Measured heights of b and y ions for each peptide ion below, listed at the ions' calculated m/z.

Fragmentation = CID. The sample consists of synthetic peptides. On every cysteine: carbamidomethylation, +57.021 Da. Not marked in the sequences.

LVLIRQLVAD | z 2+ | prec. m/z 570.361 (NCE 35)
picco 205.082 int. 1899 = y2+
picco 213.160 int. 1200 = b2+
picco 304.150 int. 1500 = y3+
picco 326.244 int. 900 = b3+
picco 362.247 int. 200 = b6++
picco 417.234 int. 200 = y4+
picco 418.789 int. 1500 = b7++
picco 439.328 int. 500 = b4+
picco 464.285 int. 2300 = y8++
picco 468.324 int. 5097 = b8++
picco 503.842 int. 6601 = b9++
picco 545.293 int. 500 = y5+
picco 595.429 int. 800 = b5+
picco 701.394 int. 1999 = y6+
picco 723.488 int. 1200 = b6+
picco 814.478 int. 1500 = y7+
picco 836.572 int. 5698 = b7+
picco 927.562 int. 4199 = y8+
picco 935.640 int. 9999 = b8+
picco 1006.677 int. 200 = b9+

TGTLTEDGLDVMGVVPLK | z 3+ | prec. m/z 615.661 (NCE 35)
picco 228.663 int. 200 = y4++
picco 260.124 int. 300 = b3+
picco 357.250 int. 9999 = y3+
picco 372.228 int. 2700 = y7++
picco 373.208 int. 200 = b4+
picco 421.762 int. 1400 = y8++
picco 456.318 int. 3899 = y4+
picco 474.256 int. 300 = b5+
picco 479.276 int. 700 = y9++
picco 535.818 int. 400 = y10++
picco 555.386 int. 3200 = y5+
picco 564.328 int. 600 = y11++
picco 603.298 int. 2500 = b6+
picco 686.363 int. 5200 = y13++
picco 718.325 int. 400 = b7+
picco 743.448 int. 5497 = y7+
picco 842.517 int. 500 = y8+
picco 843.953 int. 400 = y16++
picco 872.464 int. 200 = y17++
picco 888.431 int. 300 = b9+
picco 957.544 int. 200 = y9+
picco 1003.458 int. 500 = b10+
picco 1102.526 int. 1400 = b11+

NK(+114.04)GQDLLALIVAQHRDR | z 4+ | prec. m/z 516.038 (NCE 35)
picco 175.119 int. 200 = y1+
picco 261.472 int. 100 = y6+++
picco 329.151 int. 100 = b5++
picco 332.190 int. 300 = y8+++
picco 356.186 int. 200 = y5++
picco 357.188 int. 600 = b2+
picco 369.884 int. 800 = y9+++
picco 385.693 int. 700 = b6++
picco 391.704 int. 1300 = y6++
picco 393.563 int. 1600 = y10+++
picco 414.210 int. 200 = b3+
picco 431.258 int. 1700 = y11+++
picco 441.239 int. 4399 = y7++
picco 442.235 int. 1999 = b7++
picco 446.247 int. 200 = y3+
picco 477.754 int. 1800 = b8++
picco 497.781 int. 9999 = y8++
picco 507.295 int. 900 = y13+++
picco 534.296 int. 1200 = b9++
picco 542.268 int. 100 = b4+
picco 549.981 int. 100 = y14+++
picco 554.323 int. 4499 = y9++
picco 568.988 int. 1400 = y15+++
picco 583.306 int. 100 = y4+
picco 589.841 int. 7699 = y10++
picco 590.838 int. 6401 = b10++
picco 629.678 int. 200 = b16+++
picco 640.372 int. 200 = b11++
picco 646.383 int. 3100 = y11++
picco 649.701 int. 300 = y16+++
picco 657.295 int. 800 = b5+
picco 675.891 int. 100 = b12++
picco 702.925 int. 500 = y12++
picco 760.439 int. 500 = y13++
picco 770.379 int. 1800 = b6+
picco 824.468 int. 100 = y14++
picco 883.463 int. 600 = b7+
picco 954.500 int. 500 = b8+
picco 1067.584 int. 100 = b9+

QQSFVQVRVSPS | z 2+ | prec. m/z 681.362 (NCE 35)
picco 203.103 int. 3037 = y2+
picco 257.124 int. 759 = b2+
picco 290.135 int. 2658 = y3+
picco 344.156 int. 253 = b3+
picco 389.203 int. 380 = y4+
picco 491.225 int. 253 = b4+
picco 536.799 int. 253 = b9++
picco 545.304 int. 9999 = y5+
picco 553.304 int. 633 = y10++
picco 580.315 int. 3164 = b10++
picco 590.293 int. 886 = b5+
picco 617.333 int. 380 = y11++
picco 628.841 int. 1393 = b11++
picco 644.373 int. 5190 = y6+
picco 718.352 int. 506 = b6+
picco 772.431 int. 8988 = y7+
picco 817.420 int. 1393 = b7+
picco 871.500 int. 4431 = y8+
picco 973.521 int. 759 = b8+
picco 1018.568 int. 1139 = y9+
picco 1072.590 int. 3796 = b9+
picco 1105.600 int. 3291 = y10+
picco 1159.622 int. 5317 = b10+

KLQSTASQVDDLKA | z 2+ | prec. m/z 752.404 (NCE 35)
picco 218.150 int. 500 = y2+
picco 242.186 int. 1100 = b2+
picco 331.234 int. 2800 = y3+
picco 370.245 int. 900 = b3+
picco 394.711 int. 200 = y7++
picco 422.730 int. 300 = b8++
picco 446.261 int. 1600 = y4+
picco 457.277 int. 400 = b4+
picco 472.264 int. 200 = b9++
picco 524.269 int. 200 = y10++
picco 529.777 int. 200 = b10++
picco 558.325 int. 700 = b5+
picco 561.288 int. 1800 = y5+
picco 567.786 int. 100 = y11++
picco 587.291 int. 700 = b11++
picco 629.362 int. 1800 = b6+
picco 631.815 int. 200 = y12++
picco 643.833 int. 100 = b12++
picco 660.356 int. 1400 = y6+
picco 688.357 int. 800 = y13++
picco 707.880 int. 1200 = b13++
picco 716.394 int. 2199 = b7+
picco 788.415 int. 600 = y7+
picco 844.452 int. 1600 = b8+
picco 875.447 int. 2400 = y8+
picco 943.521 int. 2500 = b9+
picco 946.484 int. 2300 = y9+
picco 1047.532 int. 1600 = y10+
picco 1058.548 int. 3899 = b10+
picco 1134.564 int. 3100 = y11+
picco 1173.575 int. 9999 = b11+
picco 1262.622 int. 1400 = y12+
picco 1286.659 int. 9701 = b12+
picco 1375.706 int. 1600 = y13+

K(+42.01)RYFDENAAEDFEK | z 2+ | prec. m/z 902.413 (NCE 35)
picco 276.155 int. 400 = y2+
picco 327.214 int. 600 = b2+
picco 423.224 int. 2199 = y3+
picco 490.277 int. 400 = b3+
picco 498.233 int. 900 = b7++
picco 526.730 int. 100 = y9++
picco 533.751 int. 900 = b8++
picco 538.251 int. 2199 = y4+
picco 569.270 int. 400 = b9++
picco 584.244 int. 600 = y10++
picco 633.791 int. 400 = b10++
picco 637.346 int. 600 = b4+
picco 657.778 int. 300 = y11++
picco 667.293 int. 1300 = y5+
picco 691.305 int. 800 = b11++
picco 738.330 int. 1999 = y6+
picco 739.310 int. 300 = y12++
picco 752.373 int. 9999 = b5+
picco 764.839 int. 200 = b12++
picco 809.368 int. 1700 = y7+
picco 817.360 int. 600 = y13++
picco 829.360 int. 500 = b13++
picco 881.415 int. 2500 = b6+
picco 923.411 int. 1000 = y8+
picco 995.458 int. 1200 = b7+
picco 1052.453 int. 5698 = y9+
picco 1066.495 int. 2800 = b8+
picco 1137.532 int. 2600 = b9+
picco 1167.480 int. 600 = y10+
picco 1266.575 int. 4199 = b10+
picco 1314.548 int. 600 = y11+
picco 1381.602 int. 8300 = b11+
picco 1477.612 int. 600 = y12+
picco 1528.670 int. 2600 = b12+
picco 1657.713 int. 2800 = b13+

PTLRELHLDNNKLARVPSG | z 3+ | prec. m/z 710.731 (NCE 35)
picco 260.124 int. 1125 = y3+
picco 312.192 int. 250 = b3+
picco 359.193 int. 250 = y4+
picco 414.259 int. 375 = y8++
picco 424.243 int. 1625 = b7++
picco 468.293 int. 500 = b4+
picco 471.280 int. 250 = y9++
picco 480.785 int. 875 = b8++
picco 515.294 int. 1125 = y5+
picco 528.301 int. 1750 = y10++
picco 538.298 int. 2749 = b9++
picco 585.815 int. 1000 = y11++
picco 586.331 int. 5375 = y6+
picco 595.320 int. 1625 = b10++
picco 597.336 int. 1875 = b5+
picco 642.357 int. 2250 = y12++
picco 652.341 int. 2250 = b11++
picco 699.415 int. 9999 = y7+
picco 716.389 int. 625 = b12++
picco 767.428 int. 1125 = y14++
picco 772.931 int. 1625 = b13++
picco 808.449 int. 875 = b14++
picco 827.510 int. 1500 = y8+
picco 831.950 int. 375 = y15++
picco 847.478 int. 1875 = b7+
picco 886.500 int. 1500 = b15++
picco 910.000 int. 125 = y16++
picco 936.034 int. 3000 = b16++
picco 941.553 int. 750 = y9+
picco 960.562 int. 1125 = b8+
picco 966.542 int. 250 = y17++
picco 984.560 int. 250 = b17++
picco 1055.596 int. 875 = y10+
picco 1075.589 int. 2375 = b9+
picco 1170.623 int. 500 = y11+
picco 1189.632 int. 250 = b10+
picco 1283.707 int. 125 = y12+

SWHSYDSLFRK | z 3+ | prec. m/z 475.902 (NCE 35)
picco 225.645 int. 200 = y3++
picco 274.119 int. 1100 = b2+
picco 282.187 int. 200 = y4++
picco 303.214 int. 100 = y2+
picco 325.703 int. 3100 = y5++
picco 383.216 int. 200 = y6++
picco 388.654 int. 100 = b6++
picco 411.178 int. 500 = b3+
picco 432.170 int. 200 = b7++
picco 450.282 int. 1700 = y3+
picco 464.748 int. 300 = y7++
picco 508.264 int. 2199 = y8++
picco 563.366 int. 300 = y4+
picco 576.793 int. 9999 = y9++
picco 640.296 int. 400 = b10++
picco 650.398 int. 400 = y5+
picco 669.833 int. 200 = y10++
picco 765.425 int. 100 = y6+
picco 776.300 int. 900 = b6+
picco 863.332 int. 200 = b7+
picco 928.489 int. 100 = y7+

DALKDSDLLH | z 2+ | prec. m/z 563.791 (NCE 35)
picco 187.071 int. 700 = b2+
picco 269.161 int. 1700 = y2+
picco 272.142 int. 300 = b5++
picco 300.155 int. 1000 = b3+
picco 315.658 int. 400 = b6++
picco 382.245 int. 3501 = y3+
picco 414.217 int. 3601 = y7++
picco 428.250 int. 800 = b4+
picco 429.714 int. 400 = b8++
picco 470.759 int. 5400 = y8++
picco 486.256 int. 200 = b9++
picco 497.272 int. 1000 = y4+
picco 506.277 int. 5400 = y9++
picco 543.277 int. 2700 = b5+
picco 584.304 int. 2900 = y5+
picco 630.309 int. 600 = b6+
picco 699.331 int. 9999 = y6+
picco 745.336 int. 4199 = b7+
picco 827.426 int. 5297 = y7+
picco 858.420 int. 1500 = b8+
picco 940.510 int. 700 = y8+
picco 971.504 int. 9398 = b9+

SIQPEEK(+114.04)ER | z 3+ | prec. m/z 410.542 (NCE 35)
picco 175.119 int. 200 = y1+
picco 201.123 int. 3401 = b2+
picco 273.653 int. 300 = y3++
picco 304.162 int. 500 = y2+
picco 329.182 int. 1899 = b3+
picco 338.175 int. 700 = y4++
picco 451.222 int. 9301 = y6++
picco 515.252 int. 9999 = y7++
picco 546.299 int. 300 = y3+
picco 555.277 int. 100 = b5+
picco 571.794 int. 200 = y8++
picco 675.342 int. 200 = y4+

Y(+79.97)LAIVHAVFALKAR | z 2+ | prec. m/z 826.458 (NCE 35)
picco 357.121 int. 700 = b2+
picco 374.251 int. 300 = y3+
picco 428.158 int. 1100 = b3+
picco 438.277 int. 100 = y8++
picco 487.335 int. 300 = y4+
picco 506.806 int. 700 = y9++
picco 541.242 int. 400 = b4+
picco 556.340 int. 900 = y10++
picco 558.372 int. 300 = y5+
picco 612.882 int. 700 = y11++
picco 639.836 int. 200 = b11++
picco 640.311 int. 500 = b5+
picco 648.401 int. 600 = y12++
picco 703.883 int. 100 = b12++
picco 705.441 int. 1400 = y6+
picco 777.370 int. 9999 = b6+
picco 804.509 int. 1700 = y7+
picco 848.407 int. 300 = b7+
picco 875.546 int. 1200 = y8+
picco 947.475 int. 500 = b8+
picco 1012.605 int. 2500 = y9+
picco 1094.543 int. 600 = b9+
picco 1111.673 int. 2099 = y10+
picco 1165.581 int. 200 = b10+
picco 1278.665 int. 200 = b11+
picco 1406.760 int. 200 = b12+
picco 1408.879 int. 100 = y13+
picco 1477.797 int. 100 = b13+

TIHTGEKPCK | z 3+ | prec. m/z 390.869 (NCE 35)
picco 215.139 int. 700 = b2+
picco 320.158 int. 800 = b6++
picco 352.198 int. 300 = b3+
picco 359.681 int. 100 = y6++
picco 404.196 int. 600 = y3+
picco 410.205 int. 500 = y7++
picco 478.735 int. 9999 = y8++
picco 535.277 int. 400 = y9++
picco 639.310 int. 200 = b6+
picco 718.355 int. 200 = y6+

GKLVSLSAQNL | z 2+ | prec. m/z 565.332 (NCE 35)
picco 186.124 int. 400 = b2+
picco 243.158 int. 200 = b5++
picco 246.145 int. 1400 = y2+
picco 299.208 int. 300 = b3+
picco 299.700 int. 100 = b6++
picco 374.203 int. 1000 = y3+
picco 398.276 int. 7900 = b4+
picco 442.764 int. 200 = b9++
picco 445.241 int. 1500 = y4+
picco 485.308 int. 2300 = b5+
picco 499.785 int. 2800 = b10++
picco 532.273 int. 8398 = y5+
picco 536.822 int. 400 = y10++
picco 598.392 int. 9999 = b6+
picco 645.357 int. 1400 = y6+
picco 685.424 int. 2300 = b7+
picco 732.389 int. 8900 = y7+
picco 756.461 int. 1400 = b8+
picco 831.457 int. 900 = y8+
picco 884.520 int. 3601 = b9+
picco 944.541 int. 1000 = y9+
picco 998.563 int. 400 = b10+

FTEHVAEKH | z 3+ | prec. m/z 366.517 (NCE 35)
picco 156.077 int. 3501 = y1+
picco 249.123 int. 1400 = b2+
picco 258.116 int. 300 = b4++
picco 284.172 int. 300 = y2+
picco 292.164 int. 1100 = y5++
picco 307.650 int. 400 = b5++
picco 343.169 int. 100 = b6++
picco 360.693 int. 4499 = y6++
picco 407.690 int. 200 = b7++
picco 413.214 int. 400 = y3+
picco 425.214 int. 5400 = y7++
picco 471.738 int. 1400 = b8++
picco 475.738 int. 9999 = y8++
picco 484.251 int. 1000 = y4+
picco 515.225 int. 800 = b4+
picco 583.320 int. 400 = y5+
picco 614.293 int. 200 = b5+
picco 685.330 int. 200 = b6+
picco 814.373 int. 1000 = b7+